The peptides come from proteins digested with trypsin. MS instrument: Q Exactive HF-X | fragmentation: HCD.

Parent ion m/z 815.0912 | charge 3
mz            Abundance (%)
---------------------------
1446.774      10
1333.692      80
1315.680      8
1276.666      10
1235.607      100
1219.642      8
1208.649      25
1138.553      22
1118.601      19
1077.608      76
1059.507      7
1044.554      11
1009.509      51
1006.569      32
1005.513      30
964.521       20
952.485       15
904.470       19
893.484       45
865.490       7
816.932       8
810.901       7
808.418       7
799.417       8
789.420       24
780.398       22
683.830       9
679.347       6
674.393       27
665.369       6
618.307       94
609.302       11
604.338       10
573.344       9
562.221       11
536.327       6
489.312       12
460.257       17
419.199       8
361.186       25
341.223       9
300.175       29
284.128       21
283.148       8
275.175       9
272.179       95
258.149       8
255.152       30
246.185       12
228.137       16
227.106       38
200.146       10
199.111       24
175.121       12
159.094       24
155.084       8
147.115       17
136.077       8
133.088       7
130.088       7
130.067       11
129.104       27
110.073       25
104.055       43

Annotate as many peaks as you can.
175.121 [y1 +R], 361.186 [y3 +GE], 460.257 [y4 +V], 573.344 [y5 +L], 674.393 [y6 +T], 789.420 [y7 +D], 952.485 [y8 +Y], 1009.509 [y9 +G], 1138.553 [y10 +E], 1235.607 [y11 +P], 618.307 [y11(2+)], 683.830 [y12(2+) +M], 536.327 [b5], 665.369 [b6 +E], 780.398 [b7 +D], 893.484 [b8 +I], 1006.569 [b9 +L], 1077.608 [b10 +A], 1208.649 [b11 +M], 609.302 [y11-18(2+)], 865.490 [a8], 199.111 [int PE-28], 227.106 [int PE], 284.128 [int PEG], 562.221 [int PEGYD], 104.055 [Imm-M], 110.073 [Imm-H], 136.077 [Imm-Y]

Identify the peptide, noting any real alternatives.
LTAIHEDILAMPEGYDTLVGER
Certainty: 0.99
Not ruled out: none found

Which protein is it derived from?
Multidrug ABC transporter permease/ATP-binding protein (CKN69_09325, A0A2R7ZZQ7, Carnobacterium divergens), residues 449 to 470 (not unique: other genes encoding it, 1).

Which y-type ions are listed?
y1, y3, y4, y5, y6, y7, y8, y9, y10, y11 and y12.

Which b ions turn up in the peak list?
b5, b6, b7, b8, b9, b10 and b11.

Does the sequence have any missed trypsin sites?
Missed sites: 0.